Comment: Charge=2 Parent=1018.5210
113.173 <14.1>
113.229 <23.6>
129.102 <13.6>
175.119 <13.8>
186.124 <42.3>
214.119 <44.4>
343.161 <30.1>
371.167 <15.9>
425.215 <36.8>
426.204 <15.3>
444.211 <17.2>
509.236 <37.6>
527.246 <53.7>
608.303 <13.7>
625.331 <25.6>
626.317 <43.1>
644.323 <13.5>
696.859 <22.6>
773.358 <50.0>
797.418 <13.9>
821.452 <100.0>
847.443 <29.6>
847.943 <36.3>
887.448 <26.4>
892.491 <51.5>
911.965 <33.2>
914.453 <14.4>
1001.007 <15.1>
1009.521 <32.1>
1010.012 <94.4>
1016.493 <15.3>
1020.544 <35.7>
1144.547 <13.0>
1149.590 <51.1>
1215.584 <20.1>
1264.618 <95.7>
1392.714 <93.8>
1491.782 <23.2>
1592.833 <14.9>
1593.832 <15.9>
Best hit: NVETTVKDEQAPVSIYSR (confidence 99%)
Calculated mass: 2035.0222 Da; Precursor error: +2.6 ppm; Matched intensity: 84%; From protein: LysM domain-containing protein (Amuc_0977, B2UQS4); Protein positions: 165-182; Species: Akkermansia muciniphila; Observed mass: 2035.027 Da; Stretches of unproven order: N1-V2, P12-V13, S14-I15, Y16-S17
Peak assignments: 175.119: y1, 186.124: a2, 214.119: b2, 343.161: b3, 425.215: y3, 444.211: b4, 527.246: b5-H2O, 608.303: b11^2, 625.331: y5, 626.317: b6-H2O, 644.323: b6, 696.859: y12^2, 821.452: y7, 847.443: y15^2, 847.943: y15^2+i, 887.448: b8, 892.491: y8, 911.965: y16^2, 1009.521: precursor-H2O^2, 1010.012: precursor-NH3^2, 1016.493: b9, 1020.544: y9, 1144.547: b10, 1149.590: y10, 1215.584: b11, 1264.618: y11, 1392.714: y12, 1491.782: y13, 1592.833: y14, 1593.832: y14+i

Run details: Sample organism: Akkermansia muciniphila ATCC BAA-835. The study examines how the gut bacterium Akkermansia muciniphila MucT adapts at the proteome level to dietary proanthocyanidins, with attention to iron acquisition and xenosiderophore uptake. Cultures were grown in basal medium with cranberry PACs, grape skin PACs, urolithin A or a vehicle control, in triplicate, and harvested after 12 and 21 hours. The protease here was trypsin. Peptides were fragmented with HCD and the spectra were recorded on Orbitrap Exploris 480.